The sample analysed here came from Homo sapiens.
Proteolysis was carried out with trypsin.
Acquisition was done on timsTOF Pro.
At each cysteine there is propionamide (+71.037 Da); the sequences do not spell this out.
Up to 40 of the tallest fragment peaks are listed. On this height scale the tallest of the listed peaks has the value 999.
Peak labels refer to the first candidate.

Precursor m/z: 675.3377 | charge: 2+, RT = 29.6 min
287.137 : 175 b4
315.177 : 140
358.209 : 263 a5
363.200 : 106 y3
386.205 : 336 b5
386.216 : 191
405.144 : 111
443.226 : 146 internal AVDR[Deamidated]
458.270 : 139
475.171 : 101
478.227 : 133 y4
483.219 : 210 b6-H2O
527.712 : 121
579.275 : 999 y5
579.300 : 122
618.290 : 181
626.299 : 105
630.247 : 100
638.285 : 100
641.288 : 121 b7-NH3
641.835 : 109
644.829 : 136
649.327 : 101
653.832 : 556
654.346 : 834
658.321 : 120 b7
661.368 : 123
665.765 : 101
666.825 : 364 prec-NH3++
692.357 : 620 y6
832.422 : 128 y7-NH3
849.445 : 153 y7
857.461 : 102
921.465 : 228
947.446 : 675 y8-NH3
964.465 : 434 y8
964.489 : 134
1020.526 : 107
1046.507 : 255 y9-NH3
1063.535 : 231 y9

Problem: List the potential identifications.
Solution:
- TGGAVDR[Deamidated]LTDTSR (90%)

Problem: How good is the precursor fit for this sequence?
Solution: Calculated m/z: 675.3364; error: +1.9 ppm.